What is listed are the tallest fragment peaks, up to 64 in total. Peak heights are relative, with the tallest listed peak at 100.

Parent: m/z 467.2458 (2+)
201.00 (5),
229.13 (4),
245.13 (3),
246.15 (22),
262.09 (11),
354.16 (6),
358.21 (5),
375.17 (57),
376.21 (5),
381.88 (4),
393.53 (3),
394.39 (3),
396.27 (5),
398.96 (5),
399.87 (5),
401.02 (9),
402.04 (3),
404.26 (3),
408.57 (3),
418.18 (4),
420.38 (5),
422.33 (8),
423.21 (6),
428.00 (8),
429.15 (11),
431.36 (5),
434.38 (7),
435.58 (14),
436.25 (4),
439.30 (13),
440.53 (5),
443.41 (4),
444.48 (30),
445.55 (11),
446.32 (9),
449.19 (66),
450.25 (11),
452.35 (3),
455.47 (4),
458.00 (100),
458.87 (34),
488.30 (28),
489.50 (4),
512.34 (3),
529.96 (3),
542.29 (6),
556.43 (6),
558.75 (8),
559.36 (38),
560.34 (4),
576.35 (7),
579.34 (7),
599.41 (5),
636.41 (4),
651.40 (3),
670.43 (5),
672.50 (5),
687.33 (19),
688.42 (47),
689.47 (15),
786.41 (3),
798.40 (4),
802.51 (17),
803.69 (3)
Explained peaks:
m/z 262.09: y2
m/z 488.30: y4
m/z 559.36: y5
m/z 688.42: y6
m/z 802.51: y7
m/z 246.15: b2
m/z 672.50: b6
m/z 245.13: y2-NH3
m/z 670.43: y6-H2O
m/z 229.13: b2-NH3
m/z 429.15: b4-NH3
m/z 418.18: a4
m/z 375.17: b3 or y3
m/z 458.00: parent-H2O²⁺
m/z 560.34: y5+i
m/z 689.47: y6+i
m/z 803.69: y7+i
Proposed sequence: MNEAILSR (0.98)
Modified residues: none
Elemental formula: C38H68N12O13S
Calculated mass: 932.4750 Da
Precursor error: +2.2 ppm
Share of listed intensity explained: 49%
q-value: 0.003
Observed mass: 932.477 Da
Order not shown by the fragments: S7-R8

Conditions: Recorded for this sample: organism: Bacillus subtilis; strain: 168 trp+; material: cells; extract: Arg-C digest; method: LTQ Orbitrap Elite, CID. Fragmentation was done with CID. Fragments were measured at unit resolution, so match them within 0.5 m/z.